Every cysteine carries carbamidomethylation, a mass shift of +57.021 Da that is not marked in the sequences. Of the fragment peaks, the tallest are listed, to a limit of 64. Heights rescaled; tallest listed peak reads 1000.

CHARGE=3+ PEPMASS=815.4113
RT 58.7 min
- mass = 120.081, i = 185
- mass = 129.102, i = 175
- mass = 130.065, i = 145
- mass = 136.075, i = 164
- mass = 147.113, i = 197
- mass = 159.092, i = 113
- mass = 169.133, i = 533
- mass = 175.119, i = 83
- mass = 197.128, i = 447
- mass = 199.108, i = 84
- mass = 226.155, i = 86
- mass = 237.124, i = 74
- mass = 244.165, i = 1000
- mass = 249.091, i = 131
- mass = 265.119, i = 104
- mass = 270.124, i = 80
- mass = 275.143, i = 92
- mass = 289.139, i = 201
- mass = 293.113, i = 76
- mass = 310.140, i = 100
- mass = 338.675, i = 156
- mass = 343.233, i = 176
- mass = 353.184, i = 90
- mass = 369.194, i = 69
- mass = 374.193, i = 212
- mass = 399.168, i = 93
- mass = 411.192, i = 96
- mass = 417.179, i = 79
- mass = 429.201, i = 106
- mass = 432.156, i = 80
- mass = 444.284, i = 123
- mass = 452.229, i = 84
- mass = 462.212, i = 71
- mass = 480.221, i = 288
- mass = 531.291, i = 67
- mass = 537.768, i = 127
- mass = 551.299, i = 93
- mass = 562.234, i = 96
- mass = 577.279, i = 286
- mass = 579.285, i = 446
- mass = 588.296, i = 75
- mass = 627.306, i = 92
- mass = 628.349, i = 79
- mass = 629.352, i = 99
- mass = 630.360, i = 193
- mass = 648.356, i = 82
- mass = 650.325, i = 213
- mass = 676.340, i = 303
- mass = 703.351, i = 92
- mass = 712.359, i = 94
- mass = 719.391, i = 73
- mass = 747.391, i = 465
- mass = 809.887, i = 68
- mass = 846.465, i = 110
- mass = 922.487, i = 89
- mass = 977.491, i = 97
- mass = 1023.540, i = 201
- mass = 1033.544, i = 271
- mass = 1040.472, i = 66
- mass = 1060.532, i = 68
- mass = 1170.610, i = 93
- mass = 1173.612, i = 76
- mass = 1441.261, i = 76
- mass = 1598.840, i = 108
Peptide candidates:
* VPPSASHVAPTETFTYEWTVPK [90%]
Bond coverage: 7 of 21 | From protein: Ceruloplasmin (CP, P00450) | Protein positions: 502-523 | Precursor neutral mass: 2443.212 Da | Order not shown by the fragments: V1-P2, P3-H7, V8-E17
Ion assignments:
ion	m/z
y(1)	147.113
y(2)	244.165
y(3)	343.233
y(4)	444.284
y(5)	630.360
b(2)	197.128
b(7)	676.340
b(7) 2+	338.675
y(1)-H2O	129.102
y(2)-H2O	226.155
y(9)-NH3 2+	577.279
y(10)-H2O 2+	627.306
a(2)	169.133
internal-PT	199.108
internal-TY-CO	237.124
internal-TY	265.119
internal-YE	293.113
internal-PPSA	353.184
internal-EWT-H2O	399.168
internal-EWT	417.179
internal-PTET	429.201
internal-PSASH	480.221
internal-PSASHV	579.285
imm(F)	120.081
imm(Y)	136.075
imm(W)	159.092

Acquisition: Material from Homo sapiens was analysed. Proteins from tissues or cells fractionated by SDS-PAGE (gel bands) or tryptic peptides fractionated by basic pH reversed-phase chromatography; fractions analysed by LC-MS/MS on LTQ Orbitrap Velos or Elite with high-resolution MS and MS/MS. Recorded for this sample: clinical group: histologically normal; time: fetal; material: gut; extract: basic reversed-phase peptide fractionation; method: basic reversed-phase fractionation, LTQ Orbitrap Elite; fraction: 21. Fragmentation used: HCD.